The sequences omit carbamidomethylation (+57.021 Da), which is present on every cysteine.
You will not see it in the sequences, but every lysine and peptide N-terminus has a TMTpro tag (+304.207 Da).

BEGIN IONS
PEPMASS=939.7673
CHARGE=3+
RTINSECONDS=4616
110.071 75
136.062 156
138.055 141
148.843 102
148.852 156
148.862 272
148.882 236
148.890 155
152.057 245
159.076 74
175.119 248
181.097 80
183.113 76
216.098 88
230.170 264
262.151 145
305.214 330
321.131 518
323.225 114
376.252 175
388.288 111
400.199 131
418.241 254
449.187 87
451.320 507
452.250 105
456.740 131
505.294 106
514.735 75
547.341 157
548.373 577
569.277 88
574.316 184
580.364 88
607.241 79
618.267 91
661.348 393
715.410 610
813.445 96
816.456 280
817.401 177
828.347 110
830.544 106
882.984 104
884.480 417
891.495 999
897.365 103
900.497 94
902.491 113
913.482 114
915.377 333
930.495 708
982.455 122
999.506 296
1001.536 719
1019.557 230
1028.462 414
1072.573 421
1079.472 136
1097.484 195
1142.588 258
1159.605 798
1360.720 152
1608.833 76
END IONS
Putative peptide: AES(+79.97)SS(+79.97)SISSSASLSAANTPTVGVSR (uncertain); or AES(+79.97)SSS(+79.97)ISSSASLSAANTPTVGVSR (uncertain); or AESS(+79.97)S(+79.97)SISSSASLSAANTPTVGVSR (outside chance)
The doubt is over which residue is modified.
Interpreted peaks (top candidate): 1159.605 y12+ | 1001.536 y10+ | 930.495 y9+ | 715.410 y7+ | 1072.573 y11+ | 1028.462 b7-H3PO4+ | 661.348 b4-H3PO4+ | 915.377 b6-H3PO4+ | 305.214 cleaved tag | 816.456 y8+ | 1142.588 y12-NH3+ | 418.241 y4+ | 175.119 y1+ | 574.316 b3-H3PO4+ | 376.252 b1+ | 262.151 y2+ | 828.347 b5-H3PO4+ | 505.294 b2+ | 216.098 int. NT | 159.076 int. SA

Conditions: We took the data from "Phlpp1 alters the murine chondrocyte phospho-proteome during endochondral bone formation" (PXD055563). The sample under study is from Mus musculus. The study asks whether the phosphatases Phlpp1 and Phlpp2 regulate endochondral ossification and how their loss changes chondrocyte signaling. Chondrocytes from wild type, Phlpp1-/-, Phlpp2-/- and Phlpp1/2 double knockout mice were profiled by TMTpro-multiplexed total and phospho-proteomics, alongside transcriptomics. Recorded for this sample: material: chondrocytes; extract: phosphopeptide enriched (Fe-NTA); fraction: 09. Protease: trypsin. MS used: Orbitrap Fusion Lumos.